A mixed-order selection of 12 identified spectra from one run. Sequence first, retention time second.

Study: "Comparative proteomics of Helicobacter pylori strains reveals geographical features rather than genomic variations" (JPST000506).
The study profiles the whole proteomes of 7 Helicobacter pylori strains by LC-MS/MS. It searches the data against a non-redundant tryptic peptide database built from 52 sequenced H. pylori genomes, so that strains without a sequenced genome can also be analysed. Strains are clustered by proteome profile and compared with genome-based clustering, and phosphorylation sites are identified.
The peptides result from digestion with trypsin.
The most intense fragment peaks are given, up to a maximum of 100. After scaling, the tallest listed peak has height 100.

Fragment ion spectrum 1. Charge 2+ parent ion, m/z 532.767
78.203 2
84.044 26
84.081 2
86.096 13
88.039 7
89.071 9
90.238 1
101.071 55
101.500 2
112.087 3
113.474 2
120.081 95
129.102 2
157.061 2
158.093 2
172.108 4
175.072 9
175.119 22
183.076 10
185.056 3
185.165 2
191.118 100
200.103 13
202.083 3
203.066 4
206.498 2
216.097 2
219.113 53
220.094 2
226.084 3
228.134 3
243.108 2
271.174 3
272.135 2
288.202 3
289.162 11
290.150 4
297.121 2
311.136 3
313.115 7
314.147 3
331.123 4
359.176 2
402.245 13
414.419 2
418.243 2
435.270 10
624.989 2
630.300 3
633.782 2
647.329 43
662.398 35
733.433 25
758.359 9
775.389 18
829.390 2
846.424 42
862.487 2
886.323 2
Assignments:
175.119 y1 +R
289.162 y2 +N
402.245 y3 +L
647.329 y5 +NM
775.389 y6 +Q
846.424 y7 +A
219.113 b2 +AF
290.150 b3 +A
158.093 y1-NH3
630.300 y5-NH3
758.359 b7-H2O
191.118 a2
172.108 AQ-CO internal
200.103 AQ internal
228.134 LN internal
243.108 QN internal
314.147 AQN internal
359.176 NML internal
84.044 immonium Q-NH3
86.096 immonium L/I
101.071 immonium Q
112.087 immonium R-NH3
120.081 immonium F
Candidate: AFAQNMLNR
Estimated probability: 99%
Retention time: 108.2 min

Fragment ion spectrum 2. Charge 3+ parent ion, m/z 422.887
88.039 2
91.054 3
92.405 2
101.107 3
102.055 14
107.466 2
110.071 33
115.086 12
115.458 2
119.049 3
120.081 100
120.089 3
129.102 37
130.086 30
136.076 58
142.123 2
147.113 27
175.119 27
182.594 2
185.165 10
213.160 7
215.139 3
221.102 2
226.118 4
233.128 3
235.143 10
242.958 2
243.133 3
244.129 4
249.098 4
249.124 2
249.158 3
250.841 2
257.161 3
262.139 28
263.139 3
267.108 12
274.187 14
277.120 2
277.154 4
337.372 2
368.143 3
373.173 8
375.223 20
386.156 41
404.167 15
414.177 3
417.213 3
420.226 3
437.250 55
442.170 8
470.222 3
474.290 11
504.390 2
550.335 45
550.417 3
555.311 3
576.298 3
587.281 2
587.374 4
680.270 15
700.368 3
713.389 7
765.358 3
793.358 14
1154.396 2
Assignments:
147.113 y1 +K
262.139 y2 +D
375.223 y3 +L
474.290 y4 +V
587.374 y5 +L
267.108 b2 +HE
404.167 b3 +H
680.270 b5 +FE
793.358 b6 +L
129.102 y1-H2O
130.086 y1-NH3
244.129 y2-H2O
249.098 b2-H2O
386.156 b3-H2O
417.213 p-NH3+++
185.165 LV-CO internal
213.160 LV internal
215.139 EL-CO internal
243.133 EL internal
414.177 EHF internal
88.039 immonium D
101.107 immonium K
102.055 immonium E
110.071 immonium H
120.081 immonium F
Candidate: HEHFELVLDK
Estimated probability: 99%
Retention time: 112.9 min

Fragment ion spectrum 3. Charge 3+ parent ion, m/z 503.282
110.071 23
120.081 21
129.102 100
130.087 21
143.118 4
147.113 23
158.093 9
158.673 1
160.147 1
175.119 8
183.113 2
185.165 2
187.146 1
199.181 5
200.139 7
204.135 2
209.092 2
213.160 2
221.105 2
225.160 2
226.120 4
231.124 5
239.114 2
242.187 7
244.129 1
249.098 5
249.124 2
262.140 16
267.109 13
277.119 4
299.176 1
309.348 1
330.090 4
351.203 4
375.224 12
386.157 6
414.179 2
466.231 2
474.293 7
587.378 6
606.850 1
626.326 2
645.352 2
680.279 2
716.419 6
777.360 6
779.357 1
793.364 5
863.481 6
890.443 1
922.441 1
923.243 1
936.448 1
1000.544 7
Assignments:
147.113 y1 +K
262.140 y2 +D
375.224 y3 +L
474.293 y4 +V
587.378 y5 +L
716.419 y6 +E
863.481 y7 +F
1000.544 y8 +H
242.187 b2 +LK
645.352 b5 +HEH
129.102 y1-H2O
130.087 y1-NH3
244.129 y2-H2O
225.160 b2-NH3
185.165 LV-CO internal
213.160 LV internal
239.114 HE-CO internal
249.098 HE-H2O internal
249.124 FE-CO internal
267.109 HE internal
277.119 FE internal
414.179 EHF internal
110.071 immonium H
120.081 immonium F
Candidate: LKHEHFELVLDK
Estimated probability: 99%
Retention time: 99.1 min

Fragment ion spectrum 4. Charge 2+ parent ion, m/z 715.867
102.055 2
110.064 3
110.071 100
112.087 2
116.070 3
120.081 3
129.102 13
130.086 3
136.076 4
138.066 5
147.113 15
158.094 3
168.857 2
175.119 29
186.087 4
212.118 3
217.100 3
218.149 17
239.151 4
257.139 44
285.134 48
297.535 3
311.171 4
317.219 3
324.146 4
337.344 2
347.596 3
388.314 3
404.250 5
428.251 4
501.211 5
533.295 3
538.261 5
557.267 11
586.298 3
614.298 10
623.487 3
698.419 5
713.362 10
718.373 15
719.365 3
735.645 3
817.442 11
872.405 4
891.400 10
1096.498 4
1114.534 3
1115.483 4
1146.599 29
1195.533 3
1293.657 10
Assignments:
147.113 y1 +K
218.149 y2 +A
317.219 y3 +V
404.250 y4 +S
533.295 y5 +E
718.373 y7 +GQ
817.442 y8 +V
1146.599 y11 +SEL
1293.657 y12 +F
285.134 b2 +HF
501.211 b4 +SE
614.298 b5 +L
713.362 b6 +V
129.102 y1-H2O
130.086 y1-NH3
1096.498 b10-H2O
257.139 a2
586.298 a5
158.094 GQ-CO internal
186.087 GQ internal
102.055 immonium E
110.071 immonium H
120.081 immonium F
Candidate: HFSELVGQESVAK
Estimated probability: 99%
Retention time: 81.1 min

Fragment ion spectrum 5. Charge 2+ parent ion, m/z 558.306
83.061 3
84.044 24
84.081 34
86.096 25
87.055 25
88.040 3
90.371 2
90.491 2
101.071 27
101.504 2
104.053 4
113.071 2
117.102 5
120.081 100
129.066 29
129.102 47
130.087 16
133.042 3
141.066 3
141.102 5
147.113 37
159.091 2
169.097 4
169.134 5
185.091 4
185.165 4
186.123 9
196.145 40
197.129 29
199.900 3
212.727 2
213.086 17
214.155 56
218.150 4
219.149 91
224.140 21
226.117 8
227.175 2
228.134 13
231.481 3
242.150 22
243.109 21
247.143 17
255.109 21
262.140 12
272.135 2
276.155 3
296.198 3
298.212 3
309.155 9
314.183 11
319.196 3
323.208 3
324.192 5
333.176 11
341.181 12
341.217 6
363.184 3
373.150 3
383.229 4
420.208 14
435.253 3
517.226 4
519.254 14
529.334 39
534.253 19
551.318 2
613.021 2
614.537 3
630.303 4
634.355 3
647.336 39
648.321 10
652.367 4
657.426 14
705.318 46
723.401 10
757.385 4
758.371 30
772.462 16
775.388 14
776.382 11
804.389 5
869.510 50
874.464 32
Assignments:
147.113 y1 +K
262.140 y2 +D
363.184 y3 +T
420.208 y4 +G
534.253 y5 +N
647.336 y6 +L
775.388 y7 +Q
874.464 y8 +V
242.150 b2 +QI
341.217 b3 +V
129.102 y1-H2O
130.087 y1-NH3
517.226 y5-NH3
630.303 y6-NH3
757.385 y7-H2O
758.371 y7-NH3
224.140 b2-H2O
323.208 b3-H2O
324.192 b3-NH3
101.071 a1
214.155 a2
84.044 immonium Q-NH3
84.081 immonium K-NH3
86.096 immonium L/I
87.055 immonium N
88.040 immonium D
Candidate: QIVQLNGTDK
Estimated probability: 99%
Retention time: 55.7 min

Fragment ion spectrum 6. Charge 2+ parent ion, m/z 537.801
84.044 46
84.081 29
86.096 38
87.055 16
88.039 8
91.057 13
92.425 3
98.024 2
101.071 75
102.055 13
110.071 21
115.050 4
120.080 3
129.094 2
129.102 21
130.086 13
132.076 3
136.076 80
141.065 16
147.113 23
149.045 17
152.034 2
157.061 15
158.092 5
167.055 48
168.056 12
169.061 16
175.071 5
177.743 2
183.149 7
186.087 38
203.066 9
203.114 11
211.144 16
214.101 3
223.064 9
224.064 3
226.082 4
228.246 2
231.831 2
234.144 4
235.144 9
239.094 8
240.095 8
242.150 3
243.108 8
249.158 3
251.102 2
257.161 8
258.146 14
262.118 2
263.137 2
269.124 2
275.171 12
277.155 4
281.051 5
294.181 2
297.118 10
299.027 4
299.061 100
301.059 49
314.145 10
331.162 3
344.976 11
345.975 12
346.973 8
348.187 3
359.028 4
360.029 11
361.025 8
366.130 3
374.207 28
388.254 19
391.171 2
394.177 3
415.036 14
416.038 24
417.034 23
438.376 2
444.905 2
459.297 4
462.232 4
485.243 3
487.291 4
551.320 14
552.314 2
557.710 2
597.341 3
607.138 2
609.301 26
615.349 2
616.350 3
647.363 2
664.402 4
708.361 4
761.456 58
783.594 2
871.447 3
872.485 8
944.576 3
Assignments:
147.113 y1 +K
275.171 y2 +Q
388.254 y3 +I
551.320 y4 +Y
664.402 y5 +L
761.456 y6 +P
186.087 b2 +AN
314.145 b3 +Q
129.102 y1-H2O
130.086 y1-NH3
257.161 y2-H2O
258.146 y2-NH3
872.485 y7-NH3
169.061 b2-NH3
297.118 b3-NH3
158.092 a2
374.207 PLY internal
487.291 PLYI internal
615.349 PLYIQ internal
84.044 immonium Q-NH3
84.081 immonium K-NH3
86.096 immonium L/I
87.055 immonium N
101.071 immonium Q
136.076 immonium Y
Candidate: ANQPLYIQK
Estimated probability: 99%
Retention time: 56.3 min

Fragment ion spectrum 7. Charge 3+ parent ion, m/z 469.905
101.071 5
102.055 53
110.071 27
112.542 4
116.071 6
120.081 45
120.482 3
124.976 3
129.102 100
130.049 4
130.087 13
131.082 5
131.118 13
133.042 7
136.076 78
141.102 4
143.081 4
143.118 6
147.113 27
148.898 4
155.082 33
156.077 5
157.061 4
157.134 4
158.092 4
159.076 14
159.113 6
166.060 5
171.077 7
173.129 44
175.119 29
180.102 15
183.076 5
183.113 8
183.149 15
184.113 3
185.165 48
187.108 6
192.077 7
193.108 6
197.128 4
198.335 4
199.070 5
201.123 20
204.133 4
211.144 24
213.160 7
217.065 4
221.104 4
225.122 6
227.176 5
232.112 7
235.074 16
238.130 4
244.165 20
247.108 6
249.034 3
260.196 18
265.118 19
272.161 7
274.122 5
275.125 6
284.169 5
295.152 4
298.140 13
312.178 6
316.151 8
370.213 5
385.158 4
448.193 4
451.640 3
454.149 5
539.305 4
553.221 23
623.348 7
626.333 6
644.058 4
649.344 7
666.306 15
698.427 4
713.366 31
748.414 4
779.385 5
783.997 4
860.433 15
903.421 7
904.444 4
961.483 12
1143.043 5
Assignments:
175.119 y1 +R
312.178 y2 +H
539.305 y4 +NI
626.333 y5 +S
713.366 y6 +S
860.433 y7 +F
961.483 y8 +T
213.160 b2 +VI
158.092 y1-NH3
295.152 y2-NH3
185.165 a2
110.071 immonium H
120.081 immonium F
Candidate: VIM[+15.9949]STFSSNIHR
Estimated probability: 99%
Retention time: 71.3 min

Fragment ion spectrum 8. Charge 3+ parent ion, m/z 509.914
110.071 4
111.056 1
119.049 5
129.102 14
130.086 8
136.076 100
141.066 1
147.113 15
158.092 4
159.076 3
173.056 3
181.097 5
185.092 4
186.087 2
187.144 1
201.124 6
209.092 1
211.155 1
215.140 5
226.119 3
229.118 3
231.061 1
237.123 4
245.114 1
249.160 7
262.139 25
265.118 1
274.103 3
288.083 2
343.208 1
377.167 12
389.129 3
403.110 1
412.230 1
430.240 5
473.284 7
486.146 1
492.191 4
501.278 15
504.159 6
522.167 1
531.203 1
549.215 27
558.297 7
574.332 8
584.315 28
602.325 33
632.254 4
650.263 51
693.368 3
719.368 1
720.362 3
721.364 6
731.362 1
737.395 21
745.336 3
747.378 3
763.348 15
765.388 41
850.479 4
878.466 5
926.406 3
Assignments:
147.113 y1 +K
262.139 y2 +D
377.167 y3 +D
492.191 y4 +D
549.215 y5 +G
650.263 y6 +T
763.348 y7 +I
926.406 y8 +Y
343.208 b3 +RVS
430.240 b4 +S
501.278 b5 +A
602.325 b6 +T
765.388 b7 +Y
878.466 b8 +I
129.102 y1-H2O
130.086 y1-NH3
245.114 y2-NH3
531.203 y5-H2O
632.254 y6-H2O
745.336 y7-H2O
412.230 b4-H2O
584.315 b6-H2O
747.378 b7-H2O
473.284 a5
574.332 a6
737.395 a7
850.479 a8
141.066 SA-H2O internal
159.076 SA internal
173.056 GD internal
187.144 IT-CO internal
215.140 IT internal
231.061 DD internal
237.123 TY-CO internal
265.118 TY internal
274.103 TGD internal
288.083 GDD internal
389.129 TGDD internal
403.110 GDDD internal
136.076 immonium Y
Candidate: RVSSATYITGDDDK
Estimated probability: 99%
Retention time: 29.0 min

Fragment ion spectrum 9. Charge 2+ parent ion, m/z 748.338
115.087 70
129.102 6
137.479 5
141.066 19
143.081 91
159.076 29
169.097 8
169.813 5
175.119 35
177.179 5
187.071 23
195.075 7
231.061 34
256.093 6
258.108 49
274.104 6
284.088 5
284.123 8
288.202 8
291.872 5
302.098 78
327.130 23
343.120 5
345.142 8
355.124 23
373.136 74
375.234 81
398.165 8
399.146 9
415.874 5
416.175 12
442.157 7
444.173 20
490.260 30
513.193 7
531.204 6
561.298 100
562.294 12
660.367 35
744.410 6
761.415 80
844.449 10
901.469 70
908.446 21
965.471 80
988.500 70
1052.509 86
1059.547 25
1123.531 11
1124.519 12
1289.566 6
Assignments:
175.119 y1 +R
288.202 y2 +L
375.234 y3 +S
490.260 y4 +D
561.298 y5 +A
660.367 y6 +V
761.415 y7 +T
908.446 y8 +M[+15.9949]
965.471 y9 +G
1052.509 y10 +S
1123.531 y11 +A
143.081 b2 +AA
258.108 b3 +D
373.136 b4 +D
444.173 b5 +A
531.204 b6 +S
844.449 y8-CH4SO
901.469 y9-CH4SO
988.500 y10-CH4SO
1059.547 y11-CH4SO
355.124 b4-H2O
513.193 b6-H2O
115.087 a2
345.142 a4
416.175 a5
141.066 AS-H2O internal
159.076 AS internal
187.071 AD internal
231.061 DD internal
256.093 DAS-H2O internal
274.104 DAS internal
302.098 ADD internal
Candidate: AADDASGM[+15.9949]TVADSLR
Estimated probability: 99%
Retention time: 84.8 min

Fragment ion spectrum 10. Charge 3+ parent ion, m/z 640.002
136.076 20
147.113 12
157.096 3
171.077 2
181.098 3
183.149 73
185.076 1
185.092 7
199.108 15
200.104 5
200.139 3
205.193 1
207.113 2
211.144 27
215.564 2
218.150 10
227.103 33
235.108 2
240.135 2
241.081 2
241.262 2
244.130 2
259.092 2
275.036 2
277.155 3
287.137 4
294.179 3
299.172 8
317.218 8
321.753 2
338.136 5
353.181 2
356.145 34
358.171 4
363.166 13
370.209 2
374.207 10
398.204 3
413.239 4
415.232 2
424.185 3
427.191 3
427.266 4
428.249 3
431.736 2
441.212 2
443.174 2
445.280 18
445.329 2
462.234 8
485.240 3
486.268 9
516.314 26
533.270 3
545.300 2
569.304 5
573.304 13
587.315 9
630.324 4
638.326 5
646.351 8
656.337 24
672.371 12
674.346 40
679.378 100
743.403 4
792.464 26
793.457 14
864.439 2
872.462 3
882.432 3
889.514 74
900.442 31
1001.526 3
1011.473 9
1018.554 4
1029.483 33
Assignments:
147.113 y1 +K
218.150 y2 +A
317.218 y3 +V
445.280 y4 +Q
516.314 y5 +A
679.378 y6 +Y
792.464 y7 +I
889.514 y8 +P
1018.554 y9 +E
415.232 b4
486.268 b5 +A
587.315 b6 +T
674.346 b7 +S
900.442 b9 +PE
1029.483 b10 +E
200.139 y2-H2O
427.266 y4-H2O
428.249 y4-NH3
1001.526 y9-NH3
398.204 b4-NH3
569.304 b6-H2O
656.337 b7-H2O
882.432 b9-H2O
1011.473 b10-H2O
646.351 a7
157.096 SP-CO internal
183.149 PI-CO internal
185.092 SP internal
199.108 PE-CO internal
200.104 QA internal
207.113 YA-CO internal
211.144 PI internal
227.103 PE internal
235.108 YA internal
241.081 EE-H2O internal
259.092 EE internal
277.155 IY internal
287.137 TGQ internal
299.172 AQV internal
338.136 PEE-H2O internal
356.145 PEE internal
358.171 TGQA internal
363.166 YAQ internal
370.209 AQVA internal
374.207 PIY internal
443.174 SPEE internal
462.234 YAQV internal
573.304 PIYAQ internal
672.371 PIYAQV internal
136.076 immonium Y
Candidate: KTGQATSPEEPIYAQVAK
Estimated probability: 99%
Retention time: 96.3 min

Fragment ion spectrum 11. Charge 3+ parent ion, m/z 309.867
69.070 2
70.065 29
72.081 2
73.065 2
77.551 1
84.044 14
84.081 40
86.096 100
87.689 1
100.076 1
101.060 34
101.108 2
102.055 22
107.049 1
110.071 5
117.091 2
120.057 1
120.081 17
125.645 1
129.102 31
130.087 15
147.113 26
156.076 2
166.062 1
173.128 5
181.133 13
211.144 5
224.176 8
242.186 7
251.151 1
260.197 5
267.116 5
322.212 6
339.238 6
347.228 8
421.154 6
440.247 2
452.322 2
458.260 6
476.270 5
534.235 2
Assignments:
147.113 y1 +K
260.197 y2 +L
347.228 y3 +S
476.270 y4 +E
242.186 b2 +KL
339.238 b3 +P
452.322 b4 +L
129.102 y1-H2O
130.087 y1-NH3
458.260 y4-H2O
224.176 b2-H2O
322.212 b3-NH3
101.108 a1
211.144 LP internal
70.065 immonium P
84.044 immonium E-H2O
84.081 immonium K-NH3
86.096 immonium L/I
102.055 immonium E
Candidate: KLPLESLK
Estimated probability: 99%
Retention time: 85.9 min

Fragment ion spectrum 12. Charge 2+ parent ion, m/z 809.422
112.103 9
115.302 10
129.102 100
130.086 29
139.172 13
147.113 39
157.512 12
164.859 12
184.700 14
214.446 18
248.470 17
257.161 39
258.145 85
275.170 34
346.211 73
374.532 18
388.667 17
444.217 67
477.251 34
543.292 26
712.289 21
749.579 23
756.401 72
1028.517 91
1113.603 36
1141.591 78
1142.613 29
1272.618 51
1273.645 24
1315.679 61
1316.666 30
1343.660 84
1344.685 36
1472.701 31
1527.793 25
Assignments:
147.113 y1 +K
275.170 y2 +Q
346.211 y3 +A
477.251 y4 +M
444.217 b4
543.292 b5 +V
756.401 b7 +NV
1028.517 b11
1141.591 b12 +L
1272.618 b13 +M
1343.660 b14 +A
129.102 y1-H2O
130.086 y1-NH3
257.161 y2-H2O
258.145 y2-NH3
1113.603 a12
1315.679 a14
Candidate: TRADVNVASGGLMAQK
Estimated probability: 99%
Retention time: 82.5 min